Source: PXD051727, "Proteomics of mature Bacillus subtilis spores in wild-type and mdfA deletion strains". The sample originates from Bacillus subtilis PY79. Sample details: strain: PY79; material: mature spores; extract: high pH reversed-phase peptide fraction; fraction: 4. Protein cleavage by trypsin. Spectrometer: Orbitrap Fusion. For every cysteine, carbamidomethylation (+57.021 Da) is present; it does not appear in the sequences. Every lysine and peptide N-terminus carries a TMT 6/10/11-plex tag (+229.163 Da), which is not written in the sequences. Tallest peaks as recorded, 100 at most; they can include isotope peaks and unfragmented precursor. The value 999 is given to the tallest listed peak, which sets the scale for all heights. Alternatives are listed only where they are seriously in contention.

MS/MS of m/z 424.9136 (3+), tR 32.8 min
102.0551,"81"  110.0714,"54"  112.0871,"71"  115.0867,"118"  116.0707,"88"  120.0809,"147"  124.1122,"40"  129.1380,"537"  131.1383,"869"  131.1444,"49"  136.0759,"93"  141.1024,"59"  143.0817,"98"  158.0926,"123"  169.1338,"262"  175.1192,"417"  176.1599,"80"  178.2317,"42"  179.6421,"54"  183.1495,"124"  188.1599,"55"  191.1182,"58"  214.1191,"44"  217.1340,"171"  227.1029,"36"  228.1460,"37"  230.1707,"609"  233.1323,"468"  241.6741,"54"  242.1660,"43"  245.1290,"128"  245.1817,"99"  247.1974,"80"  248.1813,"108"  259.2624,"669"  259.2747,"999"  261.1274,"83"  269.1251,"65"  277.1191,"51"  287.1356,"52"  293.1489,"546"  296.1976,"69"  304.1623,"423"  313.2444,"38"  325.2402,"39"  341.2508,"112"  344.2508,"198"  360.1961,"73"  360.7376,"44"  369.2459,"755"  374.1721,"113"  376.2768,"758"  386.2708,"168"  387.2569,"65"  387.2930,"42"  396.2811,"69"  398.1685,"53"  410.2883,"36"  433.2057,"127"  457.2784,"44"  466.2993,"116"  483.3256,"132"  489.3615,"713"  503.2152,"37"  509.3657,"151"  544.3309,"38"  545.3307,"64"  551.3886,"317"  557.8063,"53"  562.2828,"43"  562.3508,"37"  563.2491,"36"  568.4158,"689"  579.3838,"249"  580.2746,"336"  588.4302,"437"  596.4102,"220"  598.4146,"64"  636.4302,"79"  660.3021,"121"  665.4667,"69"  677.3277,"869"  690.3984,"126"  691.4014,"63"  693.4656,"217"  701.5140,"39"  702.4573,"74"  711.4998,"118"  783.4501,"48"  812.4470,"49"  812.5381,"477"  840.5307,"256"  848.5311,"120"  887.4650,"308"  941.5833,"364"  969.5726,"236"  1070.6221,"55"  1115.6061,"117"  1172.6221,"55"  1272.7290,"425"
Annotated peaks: immonium E 102.0551, immonium R-NH3 112.0871, immonium F 120.0809, reporter ion 129.1380, reporter ion 131.1383, reporter ion 131.1444, y(1)-NH3+ 158.0926, y(1)+ 175.1192, cleaved tag 230.1707, b(2)++ 242.1660, y(2)-NH3+ 287.1356, y(2)+ 304.1623, int. PFE 374.1721, b(1)+ 386.2708, y(3)+ 433.2057, b(2)-NH3+ 466.2993, b(2)+ 483.3256, int. PFEE 503.2152, y(4)-NH3+ 563.2491, a(3)+ 568.4158, b(3)-NH3+ 579.3838, y(4)+ 580.2746, b(3)+ 596.4102, y(5)-NH3+ 660.3021, a(4)+ 665.4667, y(5)+ 677.3277, b(4)+ 693.4656, a(5)+ 812.5381, b(5)+ 840.5307, y(7)+ 887.4650, a(6)+ 941.5833, b(6)+ 969.5726, parent+ 1272.7290
Sequences that fit:
- RPIPFEER: almost certain
Protein match: 5-methyltetrahydropteroyltriglutamate--homocysteine methyltransferase (metE, P80877)
Location: 410-417
Taxon: Bacillus subtilis
Precursor neutral mass: 1271.719 Da
Stretches of unproven order: none